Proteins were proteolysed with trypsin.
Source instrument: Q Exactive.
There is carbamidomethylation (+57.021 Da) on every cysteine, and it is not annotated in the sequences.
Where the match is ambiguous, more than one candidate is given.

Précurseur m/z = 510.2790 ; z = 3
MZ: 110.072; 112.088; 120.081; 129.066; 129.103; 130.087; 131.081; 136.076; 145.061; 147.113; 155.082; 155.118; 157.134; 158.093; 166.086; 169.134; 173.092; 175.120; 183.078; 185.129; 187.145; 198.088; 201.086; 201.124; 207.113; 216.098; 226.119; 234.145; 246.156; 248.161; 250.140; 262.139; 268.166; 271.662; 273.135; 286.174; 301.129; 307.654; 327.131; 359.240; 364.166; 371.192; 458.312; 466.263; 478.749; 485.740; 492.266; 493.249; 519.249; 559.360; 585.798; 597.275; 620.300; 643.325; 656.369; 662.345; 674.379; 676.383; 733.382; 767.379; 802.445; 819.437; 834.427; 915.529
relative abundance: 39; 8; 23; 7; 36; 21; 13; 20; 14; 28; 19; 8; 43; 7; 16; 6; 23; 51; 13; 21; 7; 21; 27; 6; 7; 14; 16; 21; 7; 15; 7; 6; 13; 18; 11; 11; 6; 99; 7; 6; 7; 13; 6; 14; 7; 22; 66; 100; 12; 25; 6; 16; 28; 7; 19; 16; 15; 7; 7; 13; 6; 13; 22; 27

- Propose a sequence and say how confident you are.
  RRGEDIGADTVLAR
Probability: 99%

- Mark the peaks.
  175.120: y(1)
246.156: y(2)
359.240: y(3)
458.312: y(4)
559.360: y(5)
674.379: y(6)
802.445: y(8)
915.529: y(9)
250.140: b(4)^2
307.654: b(5)^2
485.740: b(9)^2
585.798: b(11)^2
158.093: y(1)-NH3
656.369: y(6)-H2O
597.275: b(5)-NH3
767.379: b(7)-NH3
112.088: Imm-R-NH3

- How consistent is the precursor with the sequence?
  The error is +2.2 ppm, given a calculated m/z of 510.2779.

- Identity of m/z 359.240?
  Peak m/z 359.240 -> y(3): the last 3 residues (LAR), charge 1+.